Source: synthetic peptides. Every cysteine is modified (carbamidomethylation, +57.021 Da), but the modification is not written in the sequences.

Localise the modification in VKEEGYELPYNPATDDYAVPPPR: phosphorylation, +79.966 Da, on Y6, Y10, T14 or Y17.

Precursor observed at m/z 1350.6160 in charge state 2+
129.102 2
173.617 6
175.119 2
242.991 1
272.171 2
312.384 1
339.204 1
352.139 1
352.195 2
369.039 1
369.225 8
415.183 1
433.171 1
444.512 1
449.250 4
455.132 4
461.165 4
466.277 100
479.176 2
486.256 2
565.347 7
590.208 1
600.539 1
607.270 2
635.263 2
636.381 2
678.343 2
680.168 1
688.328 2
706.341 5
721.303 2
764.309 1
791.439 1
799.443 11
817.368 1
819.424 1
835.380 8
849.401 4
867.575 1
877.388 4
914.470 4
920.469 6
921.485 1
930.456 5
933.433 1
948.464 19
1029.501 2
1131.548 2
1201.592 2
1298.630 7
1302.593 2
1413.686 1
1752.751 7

The site that agrees with b7 at 835.380, b8 at 948.464 and y15 at 1752.751 is Y10 and not Y6. Supporting ion data: y11 at 1201.592 and y12 at 1298.630. Fit: Y10, not T14. Y10, not Y17, is consistent with y7 at 799.443, y8 at 914.470 and y12 at 1298.630. The modification resides on Y10; written in full, VKEEGYELPY[+79.9663]NPATDDYAVPPPR.

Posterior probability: 98%
Fragment assignments:
175.119: y1
272.171: y2
369.225: y3
466.277: y4
565.347: y5
636.381: y6
799.443: y7
914.470: y8
1029.501: y9
1201.592: y11
1298.630: y12
1752.751: y15
933.433: y16 2+
486.256: b4
706.341: b6
835.380: b7
948.464: b8
352.195: y3-NH3
449.250: y4-NH3
339.204: b3-H2O
688.328: b6-H2O
817.368: b7-H2O
930.456: b8-H2O
678.343: a6
920.469: a8
455.132: internal PY[+79.9663]N
479.176: internal EEGY
921.485: a8 isotope